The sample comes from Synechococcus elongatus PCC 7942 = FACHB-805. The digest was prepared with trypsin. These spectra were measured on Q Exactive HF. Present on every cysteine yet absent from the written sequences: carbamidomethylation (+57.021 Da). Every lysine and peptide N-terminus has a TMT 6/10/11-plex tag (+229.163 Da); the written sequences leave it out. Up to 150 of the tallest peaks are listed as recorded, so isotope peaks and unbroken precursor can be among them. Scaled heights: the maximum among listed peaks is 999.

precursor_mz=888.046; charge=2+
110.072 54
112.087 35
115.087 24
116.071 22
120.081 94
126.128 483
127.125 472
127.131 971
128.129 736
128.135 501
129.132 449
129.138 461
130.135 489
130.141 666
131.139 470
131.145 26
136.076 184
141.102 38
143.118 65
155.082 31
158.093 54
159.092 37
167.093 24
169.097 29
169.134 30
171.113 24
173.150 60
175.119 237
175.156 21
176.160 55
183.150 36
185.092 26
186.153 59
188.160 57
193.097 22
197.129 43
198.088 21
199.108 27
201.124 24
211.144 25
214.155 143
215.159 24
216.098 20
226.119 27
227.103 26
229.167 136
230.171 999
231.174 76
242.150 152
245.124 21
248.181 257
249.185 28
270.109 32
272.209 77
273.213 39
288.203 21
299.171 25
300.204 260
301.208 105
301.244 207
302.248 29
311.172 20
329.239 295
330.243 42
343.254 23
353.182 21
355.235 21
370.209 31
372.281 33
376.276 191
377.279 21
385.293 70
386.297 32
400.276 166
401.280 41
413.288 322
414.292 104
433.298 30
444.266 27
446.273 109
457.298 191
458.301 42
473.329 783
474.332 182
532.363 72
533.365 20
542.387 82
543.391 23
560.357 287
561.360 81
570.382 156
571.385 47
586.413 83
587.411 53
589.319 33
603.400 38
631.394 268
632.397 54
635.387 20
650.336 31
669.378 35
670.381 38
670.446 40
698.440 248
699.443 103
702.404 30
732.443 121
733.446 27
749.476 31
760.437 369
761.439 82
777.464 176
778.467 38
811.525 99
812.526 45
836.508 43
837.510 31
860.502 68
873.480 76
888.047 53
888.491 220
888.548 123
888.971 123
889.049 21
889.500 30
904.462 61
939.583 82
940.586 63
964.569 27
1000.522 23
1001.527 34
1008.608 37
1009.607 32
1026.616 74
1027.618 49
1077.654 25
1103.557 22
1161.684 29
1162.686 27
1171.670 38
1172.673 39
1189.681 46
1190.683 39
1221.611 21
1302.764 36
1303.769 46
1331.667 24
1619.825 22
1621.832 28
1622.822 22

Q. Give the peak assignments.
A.
y(1): 376.276
y(2): 473.329
y(3): 586.413
y(4): 749.476
y(5): 836.508
y(6): 964.569
y(7): 1077.654
b(1): 329.239
b(2): 400.276
b(3): 457.298
b(4): 570.382
b(5): 698.440
b(6): 811.525
b(7): 939.583
b(8): 1026.616
b(9): 1189.681
b(10): 1302.764
b(8)-H2O: 1008.608
b(9)-H2O: 1171.670
a(1): 301.244
a(2): 372.281
a(4): 542.387
a(5): 670.446
a(9): 1161.684
precursor++: 888.047
internal AGL: 242.150
internal GLQ: 299.171
internal LQL: 355.235
internal QLQ: 370.209
Y immonium: 136.076
cleaved tag: 230.171
reporter: 126.128
reporter: 127.125
reporter: 127.131
reporter: 128.129
reporter: 128.135
reporter: 129.132
reporter: 129.138
reporter: 130.135
reporter: 130.141
reporter: 131.139
reporter: 131.145
cleaved tag isotope: 231.174
a(1) isotope: 302.248
b(1) isotope: 330.243
y(1) isotope: 377.279
b(2) isotope: 401.280
b(3) isotope: 458.301
y(2) isotope: 474.332
a(4) isotope: 543.391
b(4) isotope: 571.385
y(3) isotope: 587.411
b(5) isotope: 699.443
b(6) isotope: 812.526
y(5) isotope: 837.510
b(7) isotope: 940.586
b(8)-H2O isotope: 1009.607
b(8) isotope: 1027.618
a(9) isotope: 1162.686
b(9)-H2O isotope: 1172.673
b(9) isotope: 1190.683
b(10) isotope: 1303.769

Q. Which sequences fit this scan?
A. VAGLQLQSYLPK
Chance of being right: 99%

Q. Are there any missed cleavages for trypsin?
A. It has none.

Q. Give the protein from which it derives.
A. Type IV pilus assembly protein PilO (Synpcc7942_2451, Q31KD8), residues 125 to 136; the same sequence is also encoded elsewhere (other genes: 1).